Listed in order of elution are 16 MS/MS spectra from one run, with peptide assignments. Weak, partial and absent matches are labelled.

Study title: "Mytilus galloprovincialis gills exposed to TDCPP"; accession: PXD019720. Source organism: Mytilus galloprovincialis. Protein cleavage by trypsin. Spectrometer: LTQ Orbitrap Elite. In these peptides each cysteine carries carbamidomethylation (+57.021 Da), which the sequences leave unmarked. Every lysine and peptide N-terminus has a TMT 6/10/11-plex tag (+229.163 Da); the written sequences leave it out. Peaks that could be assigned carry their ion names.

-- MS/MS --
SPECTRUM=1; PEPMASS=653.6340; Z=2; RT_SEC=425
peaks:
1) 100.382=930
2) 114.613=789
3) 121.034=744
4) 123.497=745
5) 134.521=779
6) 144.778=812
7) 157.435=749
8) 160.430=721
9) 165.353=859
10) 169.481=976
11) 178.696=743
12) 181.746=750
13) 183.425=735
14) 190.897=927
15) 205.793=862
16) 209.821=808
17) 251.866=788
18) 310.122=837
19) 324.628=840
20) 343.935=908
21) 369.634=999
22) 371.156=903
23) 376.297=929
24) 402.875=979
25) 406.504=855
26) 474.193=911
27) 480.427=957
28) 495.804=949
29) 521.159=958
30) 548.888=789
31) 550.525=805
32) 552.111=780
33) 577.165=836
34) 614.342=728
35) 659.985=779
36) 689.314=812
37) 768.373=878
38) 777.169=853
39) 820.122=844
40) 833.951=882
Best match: unassigned
Precursor neutral mass: 1305.253 Da

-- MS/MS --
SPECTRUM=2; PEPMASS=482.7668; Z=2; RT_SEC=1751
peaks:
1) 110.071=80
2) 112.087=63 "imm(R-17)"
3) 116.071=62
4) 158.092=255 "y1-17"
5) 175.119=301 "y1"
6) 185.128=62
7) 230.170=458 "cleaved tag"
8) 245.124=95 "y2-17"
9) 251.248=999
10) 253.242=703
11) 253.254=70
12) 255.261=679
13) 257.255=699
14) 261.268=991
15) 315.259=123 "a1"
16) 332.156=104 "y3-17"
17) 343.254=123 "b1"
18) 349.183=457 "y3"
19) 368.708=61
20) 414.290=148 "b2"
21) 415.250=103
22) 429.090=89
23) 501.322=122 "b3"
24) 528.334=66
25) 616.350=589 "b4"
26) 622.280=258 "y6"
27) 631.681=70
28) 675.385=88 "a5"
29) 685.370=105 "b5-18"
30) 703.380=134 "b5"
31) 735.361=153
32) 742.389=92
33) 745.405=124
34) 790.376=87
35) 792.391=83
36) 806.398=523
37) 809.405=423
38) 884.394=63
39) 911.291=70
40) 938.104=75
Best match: IASDSSR (prob. 0.85) / anything else (prob. 0.15)
Chemical formula: C36[13C]4H70N11[15N]O15; Precursor error: +0.2 ppm; Precursor neutral mass: 963.519 Da

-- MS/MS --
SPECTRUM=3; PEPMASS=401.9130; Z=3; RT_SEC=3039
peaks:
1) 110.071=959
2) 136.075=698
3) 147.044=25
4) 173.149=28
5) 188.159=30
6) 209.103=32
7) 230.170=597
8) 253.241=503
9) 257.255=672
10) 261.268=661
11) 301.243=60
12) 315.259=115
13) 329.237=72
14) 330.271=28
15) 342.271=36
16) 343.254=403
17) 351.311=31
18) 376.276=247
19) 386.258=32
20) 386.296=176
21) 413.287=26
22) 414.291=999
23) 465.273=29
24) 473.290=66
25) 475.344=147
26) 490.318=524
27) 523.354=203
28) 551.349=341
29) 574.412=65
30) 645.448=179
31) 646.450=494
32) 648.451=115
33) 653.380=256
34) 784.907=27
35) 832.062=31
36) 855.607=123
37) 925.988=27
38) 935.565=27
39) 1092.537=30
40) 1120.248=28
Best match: unknown
Precursor neutral mass: 1202.717 Da

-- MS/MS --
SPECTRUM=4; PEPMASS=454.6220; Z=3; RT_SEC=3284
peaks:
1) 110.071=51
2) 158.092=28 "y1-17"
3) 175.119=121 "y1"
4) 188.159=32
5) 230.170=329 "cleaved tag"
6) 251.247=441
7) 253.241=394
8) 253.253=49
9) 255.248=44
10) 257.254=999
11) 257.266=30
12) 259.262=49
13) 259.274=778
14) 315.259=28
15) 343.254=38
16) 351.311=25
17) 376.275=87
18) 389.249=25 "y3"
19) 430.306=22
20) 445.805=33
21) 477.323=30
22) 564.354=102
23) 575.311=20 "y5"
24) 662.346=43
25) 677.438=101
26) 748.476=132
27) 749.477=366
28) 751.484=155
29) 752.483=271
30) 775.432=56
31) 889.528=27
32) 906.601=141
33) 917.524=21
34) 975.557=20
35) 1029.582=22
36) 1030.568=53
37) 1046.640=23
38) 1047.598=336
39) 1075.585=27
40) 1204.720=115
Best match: SKLGETIR (prob. 0.60) / KVTAESLR (prob. 0.15) / anything else (prob. 0.25)
Precursor neutral mass: 1360.844 Da

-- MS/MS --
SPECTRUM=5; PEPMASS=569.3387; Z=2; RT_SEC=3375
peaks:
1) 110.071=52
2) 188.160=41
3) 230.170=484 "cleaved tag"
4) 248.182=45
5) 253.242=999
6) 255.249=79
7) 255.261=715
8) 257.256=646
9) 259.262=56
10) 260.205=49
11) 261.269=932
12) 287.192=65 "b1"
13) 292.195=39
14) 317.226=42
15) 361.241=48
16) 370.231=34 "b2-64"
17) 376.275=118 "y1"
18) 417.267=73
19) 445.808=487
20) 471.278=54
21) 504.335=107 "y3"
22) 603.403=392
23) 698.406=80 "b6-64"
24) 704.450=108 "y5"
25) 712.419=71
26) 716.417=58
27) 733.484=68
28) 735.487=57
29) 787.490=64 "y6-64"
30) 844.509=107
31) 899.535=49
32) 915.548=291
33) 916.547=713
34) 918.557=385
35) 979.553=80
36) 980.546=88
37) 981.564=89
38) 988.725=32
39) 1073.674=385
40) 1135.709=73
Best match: GM(ox)SLAGK (prob. 0.45) / anything else (prob. 0.55)
Precursor neutral mass: 1136.663 Da

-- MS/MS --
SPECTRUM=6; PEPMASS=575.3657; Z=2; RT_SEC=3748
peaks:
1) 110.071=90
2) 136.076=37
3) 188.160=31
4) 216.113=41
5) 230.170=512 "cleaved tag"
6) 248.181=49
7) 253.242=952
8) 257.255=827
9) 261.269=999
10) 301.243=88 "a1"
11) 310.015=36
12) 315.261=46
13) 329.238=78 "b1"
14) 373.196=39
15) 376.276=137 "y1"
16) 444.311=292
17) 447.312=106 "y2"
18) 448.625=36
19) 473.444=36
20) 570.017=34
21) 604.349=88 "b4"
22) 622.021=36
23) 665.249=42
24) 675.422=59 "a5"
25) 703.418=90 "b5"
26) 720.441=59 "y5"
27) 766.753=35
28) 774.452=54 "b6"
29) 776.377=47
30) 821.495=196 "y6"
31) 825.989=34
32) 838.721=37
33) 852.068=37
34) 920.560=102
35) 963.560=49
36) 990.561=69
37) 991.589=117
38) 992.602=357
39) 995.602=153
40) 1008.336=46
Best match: VTSSVAK (prob. 0.70) / anything else (prob. 0.30)
Precursor neutral mass: 1148.717 Da

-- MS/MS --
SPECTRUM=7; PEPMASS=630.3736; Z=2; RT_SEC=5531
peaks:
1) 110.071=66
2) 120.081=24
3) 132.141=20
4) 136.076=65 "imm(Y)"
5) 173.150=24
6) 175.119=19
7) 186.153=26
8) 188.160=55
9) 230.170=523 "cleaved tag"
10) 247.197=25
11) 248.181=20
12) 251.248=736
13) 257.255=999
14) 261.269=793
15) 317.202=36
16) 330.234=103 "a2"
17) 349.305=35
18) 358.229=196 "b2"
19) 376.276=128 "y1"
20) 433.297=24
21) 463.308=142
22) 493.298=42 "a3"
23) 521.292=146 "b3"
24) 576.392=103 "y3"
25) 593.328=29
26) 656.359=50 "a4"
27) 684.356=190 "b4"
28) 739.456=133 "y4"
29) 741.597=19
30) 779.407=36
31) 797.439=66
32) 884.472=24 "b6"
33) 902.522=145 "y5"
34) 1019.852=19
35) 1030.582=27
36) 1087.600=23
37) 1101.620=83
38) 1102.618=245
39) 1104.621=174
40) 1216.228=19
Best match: GAYYTVK (prob. 0.30) / anything else (prob. 0.70)
Precursor neutral mass: 1258.733 Da

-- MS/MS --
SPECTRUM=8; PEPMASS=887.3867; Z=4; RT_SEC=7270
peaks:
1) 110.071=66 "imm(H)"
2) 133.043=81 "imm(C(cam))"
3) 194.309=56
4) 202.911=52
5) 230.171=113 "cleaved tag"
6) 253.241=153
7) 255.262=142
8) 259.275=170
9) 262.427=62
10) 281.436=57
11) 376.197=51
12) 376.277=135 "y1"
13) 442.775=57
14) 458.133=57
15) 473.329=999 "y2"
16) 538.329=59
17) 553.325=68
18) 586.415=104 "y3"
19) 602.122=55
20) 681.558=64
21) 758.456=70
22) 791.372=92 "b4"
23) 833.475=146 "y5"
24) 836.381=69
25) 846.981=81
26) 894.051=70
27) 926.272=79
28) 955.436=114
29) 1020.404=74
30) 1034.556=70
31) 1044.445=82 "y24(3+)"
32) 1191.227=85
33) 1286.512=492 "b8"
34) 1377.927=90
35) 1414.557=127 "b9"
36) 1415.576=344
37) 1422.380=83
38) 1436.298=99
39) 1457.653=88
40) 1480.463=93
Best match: WCNTYCGDQHAACSPDLCQCSCIPK (prob. 0.90)
Chemical formula: C140[13C]8H226N40[15N]2O47S6; Precursor error: +1.6 ppm; Precursor neutral mass: 3545.518 Da

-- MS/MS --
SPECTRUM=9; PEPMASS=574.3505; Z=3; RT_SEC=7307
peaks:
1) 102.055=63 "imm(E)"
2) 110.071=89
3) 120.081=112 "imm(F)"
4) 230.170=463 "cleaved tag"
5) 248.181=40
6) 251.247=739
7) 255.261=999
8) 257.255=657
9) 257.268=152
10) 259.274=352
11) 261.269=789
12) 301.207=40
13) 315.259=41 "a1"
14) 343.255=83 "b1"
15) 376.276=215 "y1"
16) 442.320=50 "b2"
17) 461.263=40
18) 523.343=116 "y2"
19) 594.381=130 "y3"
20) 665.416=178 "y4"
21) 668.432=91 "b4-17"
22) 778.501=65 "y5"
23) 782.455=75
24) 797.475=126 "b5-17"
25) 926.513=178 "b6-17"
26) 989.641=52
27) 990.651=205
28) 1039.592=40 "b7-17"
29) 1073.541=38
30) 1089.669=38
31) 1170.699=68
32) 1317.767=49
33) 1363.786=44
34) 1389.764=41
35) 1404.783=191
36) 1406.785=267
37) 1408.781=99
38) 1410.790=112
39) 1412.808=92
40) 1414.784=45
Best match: IVSREELAAFK (prob. 0.99)
Chemical formula: C73[13C]8H135N17[15N]2O21; Precursor error: +0.4 ppm; Precursor neutral mass: 1720.030 Da

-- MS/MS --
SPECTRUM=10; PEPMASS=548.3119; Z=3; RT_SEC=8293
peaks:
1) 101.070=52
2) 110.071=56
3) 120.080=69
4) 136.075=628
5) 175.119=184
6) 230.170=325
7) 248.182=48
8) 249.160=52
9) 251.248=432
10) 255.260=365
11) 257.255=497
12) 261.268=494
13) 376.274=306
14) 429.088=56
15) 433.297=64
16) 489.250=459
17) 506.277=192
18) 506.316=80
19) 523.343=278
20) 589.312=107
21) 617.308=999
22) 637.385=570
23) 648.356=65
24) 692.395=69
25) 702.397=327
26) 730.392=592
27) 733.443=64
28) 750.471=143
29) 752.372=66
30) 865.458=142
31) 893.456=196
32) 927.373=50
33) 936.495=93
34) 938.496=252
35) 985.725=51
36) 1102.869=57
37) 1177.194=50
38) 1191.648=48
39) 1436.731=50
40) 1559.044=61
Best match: unknown
Precursor neutral mass: 1641.914 Da

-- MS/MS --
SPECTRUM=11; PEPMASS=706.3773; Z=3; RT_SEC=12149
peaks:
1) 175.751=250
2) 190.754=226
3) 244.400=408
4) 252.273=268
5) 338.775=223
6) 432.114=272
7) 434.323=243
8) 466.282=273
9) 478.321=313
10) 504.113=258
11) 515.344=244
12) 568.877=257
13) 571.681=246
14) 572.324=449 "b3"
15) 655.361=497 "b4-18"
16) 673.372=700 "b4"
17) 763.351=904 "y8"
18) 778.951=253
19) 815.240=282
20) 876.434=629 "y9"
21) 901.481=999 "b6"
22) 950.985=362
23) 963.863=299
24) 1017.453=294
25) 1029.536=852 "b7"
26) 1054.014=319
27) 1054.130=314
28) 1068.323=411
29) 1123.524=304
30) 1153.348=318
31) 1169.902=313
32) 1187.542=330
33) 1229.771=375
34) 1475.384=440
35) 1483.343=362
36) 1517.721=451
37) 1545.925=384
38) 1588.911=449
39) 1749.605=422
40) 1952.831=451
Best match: NDLTIDQVILGAMGGTNR (prob. 0.90)
Chemical formula: C86[13C]4H154N25[15N]O30S; Precursor error: -2.3 ppm; Precursor neutral mass: 2116.110 Da

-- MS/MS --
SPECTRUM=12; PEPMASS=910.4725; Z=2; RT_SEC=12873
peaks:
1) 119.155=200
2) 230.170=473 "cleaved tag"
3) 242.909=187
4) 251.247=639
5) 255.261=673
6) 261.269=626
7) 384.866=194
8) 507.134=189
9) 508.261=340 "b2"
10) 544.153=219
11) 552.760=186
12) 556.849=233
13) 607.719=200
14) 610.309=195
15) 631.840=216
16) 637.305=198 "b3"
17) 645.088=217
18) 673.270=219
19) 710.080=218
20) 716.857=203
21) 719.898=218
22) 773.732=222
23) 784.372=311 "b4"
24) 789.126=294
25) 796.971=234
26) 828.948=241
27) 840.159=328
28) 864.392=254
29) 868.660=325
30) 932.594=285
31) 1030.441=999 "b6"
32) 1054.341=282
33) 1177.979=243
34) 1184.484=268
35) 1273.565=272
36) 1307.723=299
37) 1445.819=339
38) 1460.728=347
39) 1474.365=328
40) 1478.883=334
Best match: YDEFMDLMGLK (prob. 0.50) / anything else (prob. 0.50)
Precursor neutral mass: 1818.930 Da

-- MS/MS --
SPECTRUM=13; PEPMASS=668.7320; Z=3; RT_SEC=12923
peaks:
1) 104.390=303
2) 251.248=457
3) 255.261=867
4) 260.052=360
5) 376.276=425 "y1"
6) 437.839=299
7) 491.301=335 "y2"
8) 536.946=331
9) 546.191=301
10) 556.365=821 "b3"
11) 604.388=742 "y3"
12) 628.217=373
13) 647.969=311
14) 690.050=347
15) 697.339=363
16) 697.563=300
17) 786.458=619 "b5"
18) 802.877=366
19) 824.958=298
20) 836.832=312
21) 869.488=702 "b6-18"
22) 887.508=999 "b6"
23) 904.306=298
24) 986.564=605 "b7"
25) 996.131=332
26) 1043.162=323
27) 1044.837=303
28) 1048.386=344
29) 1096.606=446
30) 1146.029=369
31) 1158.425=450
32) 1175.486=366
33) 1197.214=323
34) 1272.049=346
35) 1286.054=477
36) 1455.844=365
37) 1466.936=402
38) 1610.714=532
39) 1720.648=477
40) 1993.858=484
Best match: QVVTETVVMALLDK (prob. 0.95)
Chemical formula: C84[13C]8H160N18[15N]2O26S; Precursor error: -0.0 ppm; Precursor neutral mass: 2003.174 Da

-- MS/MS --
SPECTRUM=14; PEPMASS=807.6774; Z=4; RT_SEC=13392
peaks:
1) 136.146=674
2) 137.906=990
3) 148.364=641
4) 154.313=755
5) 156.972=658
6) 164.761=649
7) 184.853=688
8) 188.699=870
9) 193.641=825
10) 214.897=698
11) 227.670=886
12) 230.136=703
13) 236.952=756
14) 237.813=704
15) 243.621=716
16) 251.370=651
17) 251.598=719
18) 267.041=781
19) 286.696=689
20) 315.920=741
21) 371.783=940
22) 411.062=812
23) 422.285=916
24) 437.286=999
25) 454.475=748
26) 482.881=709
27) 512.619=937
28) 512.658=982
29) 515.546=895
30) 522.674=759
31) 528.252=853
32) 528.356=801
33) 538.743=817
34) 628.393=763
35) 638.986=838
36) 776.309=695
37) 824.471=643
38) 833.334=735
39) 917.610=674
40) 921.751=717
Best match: no confident match
Precursor neutral mass: 3226.680 Da

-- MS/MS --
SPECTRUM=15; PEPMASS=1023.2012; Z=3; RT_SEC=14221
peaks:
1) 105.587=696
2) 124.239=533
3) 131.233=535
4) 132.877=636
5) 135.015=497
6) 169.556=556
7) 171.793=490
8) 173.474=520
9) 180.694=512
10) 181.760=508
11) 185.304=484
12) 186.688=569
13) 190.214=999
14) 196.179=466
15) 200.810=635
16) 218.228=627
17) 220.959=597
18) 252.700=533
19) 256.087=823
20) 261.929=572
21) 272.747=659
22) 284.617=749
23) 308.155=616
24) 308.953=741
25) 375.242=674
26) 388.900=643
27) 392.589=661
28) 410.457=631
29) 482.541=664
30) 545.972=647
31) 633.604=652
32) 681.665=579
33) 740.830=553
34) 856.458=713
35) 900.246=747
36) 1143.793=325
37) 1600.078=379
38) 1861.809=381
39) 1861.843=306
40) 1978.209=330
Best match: no reliable match
Precursor neutral mass: 3066.582 Da

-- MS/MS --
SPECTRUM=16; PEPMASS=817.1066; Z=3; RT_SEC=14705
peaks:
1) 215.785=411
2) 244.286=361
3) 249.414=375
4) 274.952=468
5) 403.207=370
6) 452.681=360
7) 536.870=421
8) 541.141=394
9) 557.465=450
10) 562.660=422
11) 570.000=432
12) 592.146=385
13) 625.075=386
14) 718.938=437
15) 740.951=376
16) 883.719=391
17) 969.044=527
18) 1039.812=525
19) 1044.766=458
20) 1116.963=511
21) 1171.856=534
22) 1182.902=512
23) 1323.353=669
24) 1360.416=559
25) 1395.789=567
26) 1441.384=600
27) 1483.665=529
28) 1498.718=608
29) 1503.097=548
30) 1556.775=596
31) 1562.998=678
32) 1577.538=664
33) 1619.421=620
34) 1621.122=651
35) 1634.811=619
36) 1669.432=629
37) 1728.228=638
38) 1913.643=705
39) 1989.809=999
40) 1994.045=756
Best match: unidentified
Precursor neutral mass: 2448.298 Da